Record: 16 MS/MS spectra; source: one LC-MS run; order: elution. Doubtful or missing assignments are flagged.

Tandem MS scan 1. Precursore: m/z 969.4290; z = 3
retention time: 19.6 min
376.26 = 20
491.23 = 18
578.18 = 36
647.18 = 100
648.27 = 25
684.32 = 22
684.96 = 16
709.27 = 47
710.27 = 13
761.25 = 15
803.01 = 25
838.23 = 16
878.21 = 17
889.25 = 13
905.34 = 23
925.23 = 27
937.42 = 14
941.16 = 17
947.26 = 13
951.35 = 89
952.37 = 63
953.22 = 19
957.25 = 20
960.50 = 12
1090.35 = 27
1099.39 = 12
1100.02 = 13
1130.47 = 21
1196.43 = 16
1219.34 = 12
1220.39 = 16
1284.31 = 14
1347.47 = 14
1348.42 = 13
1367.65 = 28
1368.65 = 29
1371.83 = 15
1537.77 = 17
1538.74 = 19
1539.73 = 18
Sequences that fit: {"[+229.1629]-DSSQPSC[+57.0215]VEQSTSSDENEMSDK[+229.1629] picked at isotope +1": "fairly confident, 90%", "[+229.1629]-DSSQPSC[+57.0215]VEQSTSSDEN[+0.9840]EMSDK[+229.1629]": "doubtful, 5%"}
The extra dalton could be deamidation or an isotope peak.
Modifications: a TMT 6/10/11-plex tag on the N-terminus, carbamidomethylation on C7 and a TMT 6/10/11-plex tag on K22
Annotation for the leading candidate:
mz,ion
376.26,y(1)
491.23,y(2)
578.18,y(3)
647.18,b(4)
648.27,b(4)+i
709.27,y(4)
710.27,y(4)+i
803.01,b(13)-H2O^2
838.23,y(5)
952.37,y(6)
953.22,y(6)+i
1090.35,b(8)
1099.39,b(18)^2
1130.47,y(18)^2
1196.43,y(8)
1219.34,b(9)
1347.47,b(10)
1348.42,b(10)+i

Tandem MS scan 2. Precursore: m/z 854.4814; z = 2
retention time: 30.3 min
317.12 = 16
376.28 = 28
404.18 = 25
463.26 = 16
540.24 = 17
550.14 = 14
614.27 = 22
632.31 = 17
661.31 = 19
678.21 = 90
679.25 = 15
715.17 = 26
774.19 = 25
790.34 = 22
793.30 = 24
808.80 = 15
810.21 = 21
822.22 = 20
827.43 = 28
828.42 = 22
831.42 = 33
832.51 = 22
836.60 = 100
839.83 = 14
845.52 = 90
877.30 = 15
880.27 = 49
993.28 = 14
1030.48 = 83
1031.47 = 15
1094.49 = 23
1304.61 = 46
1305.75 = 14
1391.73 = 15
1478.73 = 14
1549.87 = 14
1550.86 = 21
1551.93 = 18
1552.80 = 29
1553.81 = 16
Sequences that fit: {"[+229.1629]-SSPLTLSDQSSK[+229.1629]": "confident, 99%"}
Modifications: a TMT 6/10/11-plex tag on the N-terminus and a TMT 6/10/11-plex tag on K12
Termini: one end was not made by the enzyme
Annotation:
mz,ion
317.12,b(1)
376.28,y(1)
404.18,b(2)
463.26,y(2)
550.14,y(3)
614.27,b(4)
661.31,y(4)-NH3
678.21,y(4)
679.25,y(4)+i
793.30,y(5)
828.42,b(6)
845.52,p-H2O^2
880.27,y(6)
1030.48,b(8)
1031.47,b(8)+i
1094.49,y(8)
1304.61,y(10)
1305.75,y(10)+i
1391.73,y(11)

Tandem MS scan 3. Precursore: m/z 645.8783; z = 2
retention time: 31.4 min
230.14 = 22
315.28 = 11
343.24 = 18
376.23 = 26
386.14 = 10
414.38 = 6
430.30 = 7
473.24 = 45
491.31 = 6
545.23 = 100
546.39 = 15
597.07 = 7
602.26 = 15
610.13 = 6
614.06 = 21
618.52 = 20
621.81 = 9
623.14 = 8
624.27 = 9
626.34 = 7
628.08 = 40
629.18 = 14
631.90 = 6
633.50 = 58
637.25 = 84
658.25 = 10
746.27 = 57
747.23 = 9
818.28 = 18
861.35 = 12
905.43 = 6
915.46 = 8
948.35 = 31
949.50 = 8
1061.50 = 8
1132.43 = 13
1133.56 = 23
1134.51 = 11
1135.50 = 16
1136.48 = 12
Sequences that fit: {"[+229.1629]-ISDIC[+57.0215]PK[+229.1629]": "confident, 99%"}
Modifications: a TMT 6/10/11-plex tag on the N-terminus, carbamidomethylation on C5 and a TMT 6/10/11-plex tag on K7
Termini: one end was not made by the enzyme
Annotation:
mz,ion
315.28,a(1)
343.24,b(1)
376.23,y(1)
430.30,b(2)
473.24,y(2)
545.23,b(3)
546.39,b(3)+i
633.50,y(3)
637.25,p-H2O^2
658.25,b(4)
746.27,y(4)
747.23,y(4)+i
818.28,b(5)
861.35,y(5)
915.46,b(6)
948.35,y(6)
949.50,y(6)+i

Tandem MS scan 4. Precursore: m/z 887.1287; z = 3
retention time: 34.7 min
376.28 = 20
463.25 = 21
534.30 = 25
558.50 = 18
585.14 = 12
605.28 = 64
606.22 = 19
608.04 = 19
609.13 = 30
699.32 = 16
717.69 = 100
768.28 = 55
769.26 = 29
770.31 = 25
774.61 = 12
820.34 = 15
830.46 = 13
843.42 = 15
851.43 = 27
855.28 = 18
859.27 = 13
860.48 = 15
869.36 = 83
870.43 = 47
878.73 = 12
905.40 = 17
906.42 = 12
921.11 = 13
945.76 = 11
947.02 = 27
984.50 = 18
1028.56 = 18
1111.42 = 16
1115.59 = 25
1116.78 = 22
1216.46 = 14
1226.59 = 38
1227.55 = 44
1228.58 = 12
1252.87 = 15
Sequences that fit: {"[+229.1629]-GAQVNAVNQN[+0.9840]GC[+57.0215]TPLHYAASK[+229.1629]": "fairly confident, 85%", "[+229.1629]-GAQVNAVN[+0.9840]QNGC[+57.0215]TPLHYAASK[+229.1629]": "doubtful, 10%"}
The doubt is over which residue is modified.
Modifications: a TMT 6/10/11-plex tag on the N-terminus, deamidation on N10, carbamidomethylation on C12 and a TMT 6/10/11-plex tag on K21
Annotation for the leading candidate:
mz,ion
376.28,y(1)
463.25,y(2)
534.30,y(3)
558.50,y(8)^2
585.14,b(4)
605.28,y(4)
606.22,y(4)+i
699.32,b(5)
717.69,y(11)^2
768.28,y(5)
769.26,y(5)+i
851.43,b(7)-H2O
869.36,b(7)
870.43,b(7)+i
905.40,y(6)
906.42,y(6)+i
1111.42,b(9)
1115.59,y(8)
1116.78,y(8)+i
1216.46,y(9)
1226.59,b(10)

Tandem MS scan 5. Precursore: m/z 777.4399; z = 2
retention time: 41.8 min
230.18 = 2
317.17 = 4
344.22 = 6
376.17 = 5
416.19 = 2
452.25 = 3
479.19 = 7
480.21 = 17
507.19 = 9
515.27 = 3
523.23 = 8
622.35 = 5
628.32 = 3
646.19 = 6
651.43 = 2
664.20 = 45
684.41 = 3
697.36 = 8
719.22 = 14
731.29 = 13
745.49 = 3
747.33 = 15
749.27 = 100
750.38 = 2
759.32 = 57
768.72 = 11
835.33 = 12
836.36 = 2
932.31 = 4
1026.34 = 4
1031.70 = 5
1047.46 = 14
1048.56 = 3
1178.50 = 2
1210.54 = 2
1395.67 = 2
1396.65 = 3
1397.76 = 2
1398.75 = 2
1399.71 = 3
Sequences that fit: {"[+229.1629]-NYPDNVVFK[+229.1629]": "confident, 99%"}
Modifications: a TMT 6/10/11-plex tag on the N-terminus and a TMT 6/10/11-plex tag on K9
Termini: one end was not made by the enzyme
Annotation:
mz,ion
344.22,b(1)
376.17,y(1)
479.19,a(2)
507.19,b(2)
515.27,y(7)-H2O^2
523.23,y(2)
622.35,y(3)
719.22,b(4)
835.33,y(5)
836.36,y(5)+i
932.31,b(6)
1047.46,y(7)
1048.56,y(7)+i
1178.50,b(8)
1210.54,y(8)

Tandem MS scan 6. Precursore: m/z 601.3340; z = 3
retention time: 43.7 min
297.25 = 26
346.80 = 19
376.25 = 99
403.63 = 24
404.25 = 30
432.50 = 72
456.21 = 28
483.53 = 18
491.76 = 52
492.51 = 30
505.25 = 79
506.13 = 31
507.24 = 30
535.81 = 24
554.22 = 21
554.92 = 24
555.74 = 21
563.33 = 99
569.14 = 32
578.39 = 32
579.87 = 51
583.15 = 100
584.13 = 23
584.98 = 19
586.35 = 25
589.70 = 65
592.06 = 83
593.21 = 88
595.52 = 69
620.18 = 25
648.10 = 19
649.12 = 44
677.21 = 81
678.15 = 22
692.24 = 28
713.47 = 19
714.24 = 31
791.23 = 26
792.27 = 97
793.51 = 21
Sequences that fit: {"[+229.1629]-ILHVNGFN[+0.9840]GDEK[+229.1629]": "tentative, 55%", "[+229.1629]-ILHVN[+0.9840]GFNGDEK[+229.1629]": "tentative, 40%"}
The doubt is over which residue is modified.
Annotation for the leading candidate:
mz,ion
297.25,b(3)^2
346.80,b(4)^2
376.25,y(1)
403.63,b(5)^2
432.50,b(6)^2
456.21,b(2)
505.25,y(2)
506.13,y(2)+i
554.22,b(8)-H2O^2
563.33,b(8)^2
592.06,b(9)^2
593.21,b(3)
595.52,p-H2O^3
620.18,y(3)
649.12,b(10)^2
677.21,y(4)
678.15,y(4)+i
692.24,b(4)
714.24,b(11)^2
792.27,y(5)

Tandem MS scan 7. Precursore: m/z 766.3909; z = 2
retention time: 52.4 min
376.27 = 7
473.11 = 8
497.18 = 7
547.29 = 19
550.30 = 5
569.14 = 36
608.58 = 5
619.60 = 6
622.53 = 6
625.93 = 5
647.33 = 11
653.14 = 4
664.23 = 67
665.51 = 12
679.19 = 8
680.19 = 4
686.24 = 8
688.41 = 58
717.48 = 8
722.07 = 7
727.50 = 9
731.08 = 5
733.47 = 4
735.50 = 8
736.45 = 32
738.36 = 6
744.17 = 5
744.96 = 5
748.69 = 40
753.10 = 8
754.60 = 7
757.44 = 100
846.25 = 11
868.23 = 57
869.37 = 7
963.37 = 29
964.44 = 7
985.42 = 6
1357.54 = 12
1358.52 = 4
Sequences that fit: {"[+229.1629]-MADALDNYVIR and a sodium ion in place of a proton (+21.982 Da), position not fixed by the fragments": "fairly confident, 90%"}
Annotation:
mz,ion
473.11,y(8)-H2O^2
550.30,y(4)
569.14,b(3)
647.33,y(5)-NH3
664.23,y(5)
753.10,b(5)
757.44,p-H2O^2
868.23,b(6)
869.37,b(6)+i
963.37,y(8)
1357.54,b(10)
1358.52,b(10)+i

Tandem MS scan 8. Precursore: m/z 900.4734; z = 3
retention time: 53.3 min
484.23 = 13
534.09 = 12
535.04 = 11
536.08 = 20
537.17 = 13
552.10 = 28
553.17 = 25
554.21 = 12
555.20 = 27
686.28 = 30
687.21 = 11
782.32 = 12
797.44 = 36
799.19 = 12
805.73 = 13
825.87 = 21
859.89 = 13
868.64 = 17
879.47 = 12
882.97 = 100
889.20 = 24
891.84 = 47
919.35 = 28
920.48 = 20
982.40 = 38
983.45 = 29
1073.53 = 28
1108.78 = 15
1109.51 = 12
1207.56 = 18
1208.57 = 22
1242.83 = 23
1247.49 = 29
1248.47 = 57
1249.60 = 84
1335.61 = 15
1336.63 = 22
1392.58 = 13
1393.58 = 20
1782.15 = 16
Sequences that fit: {"[+229.1629]-GSIAQPAGAPQPQSTC[+57.0215]PPAVAGPLPT": "tentative, 60%", "other": "tentative, 40%"}
Annotation:
mz,ion
484.23,y(5)
555.20,y(6)
686.28,b(5)
687.21,b(5)+i
919.35,y(10)
920.48,y(10)+i
982.40,b(9)
983.45,b(9)+i
1073.53,b(20)^2
1108.78,b(21)^2
1207.56,b(11)

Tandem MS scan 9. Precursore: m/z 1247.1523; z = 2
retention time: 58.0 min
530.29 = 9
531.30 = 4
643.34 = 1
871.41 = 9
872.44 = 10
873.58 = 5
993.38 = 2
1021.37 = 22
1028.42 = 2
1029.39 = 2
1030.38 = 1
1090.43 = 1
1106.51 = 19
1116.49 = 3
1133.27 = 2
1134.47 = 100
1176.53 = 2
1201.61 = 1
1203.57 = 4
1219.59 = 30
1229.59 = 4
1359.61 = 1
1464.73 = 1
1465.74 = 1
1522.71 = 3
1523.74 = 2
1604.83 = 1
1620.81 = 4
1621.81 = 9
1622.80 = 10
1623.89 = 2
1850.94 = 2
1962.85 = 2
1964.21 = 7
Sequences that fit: {"[+229.1629]-SSPLGQNDN[+0.9840]SEYVPMLPGK[+229.1629] picked at isotope +1": "leaning, 75%", "[+229.1629]-SSPLGQN[+0.9840]DNSEYVPMLPGK[+229.1629] picked at isotope +1": "doubtful, 10%", "[+229.1629]-SSPLGQNDNSEYVPMLPGK[+229.1629] picked at isotope +2": "doubtful, 5%", "other": "doubtful, 10%"}
The extra dalton could be deamidation or an isotope peak.
Annotation for the leading candidate:
mz,ion
530.29,y(3)
531.30,y(3)+i
871.41,y(6)
1028.42,b(8)
1116.49,y(8)-NH3
1359.61,b(11)
1464.73,y(11)
1465.74,y(11)+i
1522.71,b(12)
1523.74,b(12)+i
1621.81,b(13)
1622.80,b(13)+i
1962.85,b(16)

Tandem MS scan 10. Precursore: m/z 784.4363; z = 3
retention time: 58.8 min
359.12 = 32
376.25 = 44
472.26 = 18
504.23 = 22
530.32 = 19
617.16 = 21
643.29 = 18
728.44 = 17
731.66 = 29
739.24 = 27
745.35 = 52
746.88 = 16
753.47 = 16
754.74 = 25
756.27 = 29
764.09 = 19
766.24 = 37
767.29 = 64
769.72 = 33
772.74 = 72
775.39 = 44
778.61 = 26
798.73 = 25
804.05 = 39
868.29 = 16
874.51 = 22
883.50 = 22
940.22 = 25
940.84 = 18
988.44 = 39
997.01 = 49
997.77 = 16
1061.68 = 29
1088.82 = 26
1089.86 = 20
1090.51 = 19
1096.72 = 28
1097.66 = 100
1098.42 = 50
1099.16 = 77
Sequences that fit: {"[+229.1629]-EINGISVANQTVEQLQK[+229.1629] with a sodium ion in place of a proton (+21.982 Da) (unlocalised)": "fairly confident, 90%"}
Annotation:
mz,ion
359.12,b(1)
376.25,y(1)
472.26,b(2)
504.23,y(2)
643.29,b(4)
728.44,b(12)^2 or y(4)-NH3
739.24,b(5)-NH3
745.35,y(4)
754.74,y(11)^2
756.27,b(5)
778.61,p-H2O^3
798.73,y(12)^2
804.05,b(13)^2
868.29,b(14)^2
874.51,y(14)-H2O^2
883.50,y(14)^2
940.84,y(15)^2
988.44,b(16)^2
997.01,y(16)^2

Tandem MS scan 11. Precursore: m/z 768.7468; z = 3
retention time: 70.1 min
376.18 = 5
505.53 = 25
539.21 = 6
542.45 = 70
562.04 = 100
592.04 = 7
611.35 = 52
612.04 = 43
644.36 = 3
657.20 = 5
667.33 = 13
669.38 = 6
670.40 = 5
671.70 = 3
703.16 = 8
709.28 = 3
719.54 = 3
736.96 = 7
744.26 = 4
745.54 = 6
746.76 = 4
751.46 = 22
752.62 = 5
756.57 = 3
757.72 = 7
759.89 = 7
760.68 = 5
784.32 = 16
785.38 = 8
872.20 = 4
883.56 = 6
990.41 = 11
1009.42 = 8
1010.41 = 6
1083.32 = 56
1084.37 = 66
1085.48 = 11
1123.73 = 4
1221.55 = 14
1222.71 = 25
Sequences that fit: {"[+229.1629]-NVLLDPQLVPGGGASEMAVAH": "fairly confident, 90%"}
Modifications: a TMT 6/10/11-plex tag on the N-terminus
Termini: one end was not made by the enzyme
Annotation:
mz,ion
539.21,b(3)-NH3
542.45,y(12)^2
611.35,b(9)^2
657.20,y(6)
669.38,b(4)
703.16,y(15)-H2O^2
744.26,y(7)
745.54,b(13)^2
784.32,b(5)
785.38,b(5)+i
872.20,y(9)
990.41,b(18)^2
1009.42,b(7)
1083.32,y(12)
1221.55,b(9)

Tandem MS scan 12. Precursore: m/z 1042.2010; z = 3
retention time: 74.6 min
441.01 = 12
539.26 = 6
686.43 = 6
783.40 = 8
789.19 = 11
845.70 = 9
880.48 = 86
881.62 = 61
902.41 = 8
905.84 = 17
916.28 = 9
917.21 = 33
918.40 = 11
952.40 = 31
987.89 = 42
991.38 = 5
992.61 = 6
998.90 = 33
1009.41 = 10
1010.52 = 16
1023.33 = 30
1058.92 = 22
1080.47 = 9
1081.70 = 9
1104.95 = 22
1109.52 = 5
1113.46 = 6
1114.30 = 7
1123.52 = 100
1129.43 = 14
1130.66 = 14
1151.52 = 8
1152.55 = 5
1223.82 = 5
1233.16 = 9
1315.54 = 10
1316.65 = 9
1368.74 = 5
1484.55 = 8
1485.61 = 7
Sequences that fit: no peptide assigned

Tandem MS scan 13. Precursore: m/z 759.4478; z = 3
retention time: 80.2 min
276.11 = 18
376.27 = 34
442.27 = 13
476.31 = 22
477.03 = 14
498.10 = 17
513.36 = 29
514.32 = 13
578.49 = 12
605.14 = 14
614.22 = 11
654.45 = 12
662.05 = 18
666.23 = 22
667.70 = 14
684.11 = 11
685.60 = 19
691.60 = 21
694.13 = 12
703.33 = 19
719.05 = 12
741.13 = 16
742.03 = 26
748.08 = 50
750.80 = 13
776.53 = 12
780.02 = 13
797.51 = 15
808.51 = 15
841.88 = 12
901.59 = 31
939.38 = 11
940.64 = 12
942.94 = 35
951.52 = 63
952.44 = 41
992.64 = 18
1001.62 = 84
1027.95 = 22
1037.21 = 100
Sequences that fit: {"[+229.1629]-VLPN[+0.9840]GEVSLSVPDLIHK[+229.1629]": "leaning, 75%", "other": "doubtful, 25%"}
Annotation:
mz,ion
376.27,y(1)
442.27,b(2)
476.31,y(6)^2
513.36,y(2)
514.32,y(2)+i
614.22,b(10)^2
654.45,b(4)
719.05,y(11)^2
939.38,b(7)
951.52,y(6)
952.44,y(6)+i

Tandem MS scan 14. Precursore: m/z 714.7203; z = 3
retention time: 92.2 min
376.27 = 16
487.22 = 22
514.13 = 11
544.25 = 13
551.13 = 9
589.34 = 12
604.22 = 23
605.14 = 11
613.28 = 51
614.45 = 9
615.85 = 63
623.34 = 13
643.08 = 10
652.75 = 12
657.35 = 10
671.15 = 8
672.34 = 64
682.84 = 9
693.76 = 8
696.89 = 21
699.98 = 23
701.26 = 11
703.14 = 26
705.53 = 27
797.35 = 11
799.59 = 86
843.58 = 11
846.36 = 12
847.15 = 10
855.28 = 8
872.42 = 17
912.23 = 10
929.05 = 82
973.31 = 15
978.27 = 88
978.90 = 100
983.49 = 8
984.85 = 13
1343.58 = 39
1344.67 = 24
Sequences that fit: {"[+229.1629]-LQC[+57.0215]ENVQEIPVFGIVPA": "tentative, 60%", "other": "tentative, 40%"}
Annotation:
mz,ion
613.28,b(3)-H2O
614.45,b(3)-H2O+i
615.85,b(8)^2
672.34,b(9)^2
799.59,y(8)
846.36,a(5)
872.42,b(13)^2
929.05,b(14)^2
973.31,b(6)
978.90,b(15)^2
1343.58,b(9)
1344.67,b(9)+i

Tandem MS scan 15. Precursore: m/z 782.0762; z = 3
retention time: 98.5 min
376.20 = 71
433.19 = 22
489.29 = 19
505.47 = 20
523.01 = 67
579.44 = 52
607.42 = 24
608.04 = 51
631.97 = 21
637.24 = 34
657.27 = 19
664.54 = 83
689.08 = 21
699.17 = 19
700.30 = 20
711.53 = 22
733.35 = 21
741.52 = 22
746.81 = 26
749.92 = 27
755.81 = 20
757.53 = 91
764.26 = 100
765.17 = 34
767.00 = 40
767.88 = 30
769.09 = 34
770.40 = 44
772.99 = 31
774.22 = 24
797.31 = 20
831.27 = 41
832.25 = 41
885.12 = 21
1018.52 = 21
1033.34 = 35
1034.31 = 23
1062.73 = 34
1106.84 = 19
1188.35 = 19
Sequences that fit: {"[+229.1629]-STAPVMDLLGLDAPVAC[+57.0215]SIAN": "tentative, 60%", "other": "tentative, 40%"}
Annotation:
mz,ion
489.29,b(3)
608.04,b(10)^2
664.54,b(11)^2
757.53,b(13)^2
831.27,y(8)
1106.84,b(20)^2

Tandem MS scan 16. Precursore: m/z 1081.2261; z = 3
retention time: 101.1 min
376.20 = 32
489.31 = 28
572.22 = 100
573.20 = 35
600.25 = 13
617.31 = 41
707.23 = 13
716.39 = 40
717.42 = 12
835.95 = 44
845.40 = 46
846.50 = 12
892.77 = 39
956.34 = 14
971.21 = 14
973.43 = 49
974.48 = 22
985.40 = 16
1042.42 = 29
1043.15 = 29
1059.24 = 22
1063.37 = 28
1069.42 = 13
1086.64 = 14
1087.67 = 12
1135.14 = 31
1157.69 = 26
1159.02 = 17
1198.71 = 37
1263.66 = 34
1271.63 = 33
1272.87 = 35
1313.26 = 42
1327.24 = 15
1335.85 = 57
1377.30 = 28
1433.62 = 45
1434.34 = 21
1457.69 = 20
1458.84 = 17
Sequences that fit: {"[+229.1629]-NLDPFNEHTDEELWN[+0.9840]ALQEVQLK[+229.1629]": "leaning, 80%", "[+229.1629]-NLDPFNEHTDEELWNALQEVQLK[+229.1629] picked at isotope +1": "doubtful, 5%", "other": "doubtful, 15%"}
The extra dalton could be deamidation or an isotope peak.
Annotation for the leading candidate:
mz,ion
376.20,y(1)
489.31,y(2)
572.22,b(3)
573.20,b(3)+i
600.25,y(3)-NH3
617.31,y(3)
707.23,b(10)^2
716.39,y(4)
717.42,y(4)+i
835.95,b(12)^2
845.40,y(5)
846.50,y(5)+i
892.77,b(13)^2
973.43,y(6)
974.48,y(6)+i
985.40,b(14)^2
1042.42,b(7)-NH3
1043.15,b(15)^2
1069.42,b(16)-H2O^2
1086.64,y(7)
1087.67,y(7)+i
1135.14,b(17)^2
1157.69,y(8)
1198.71,b(18)^2
1263.66,b(19)^2
1313.26,b(20)^2
1335.85,y(20)^2
1377.30,b(21)^2
1433.62,b(22)^2

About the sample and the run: The sample comes from Homo sapiens. Sample conditions: material: cells (streptavidin-enriched proximity-labeled proteins); genotype: doxycycline-inducible AT1R-APEX overexpression; extract: biotin-streptavidin enrichment; method: TMT multiplexed labeling, Orbitrap. Protease: trypsin. Fragmentation = CID. Fragments were measured at unit resolution, so match them within 0.5 m/z.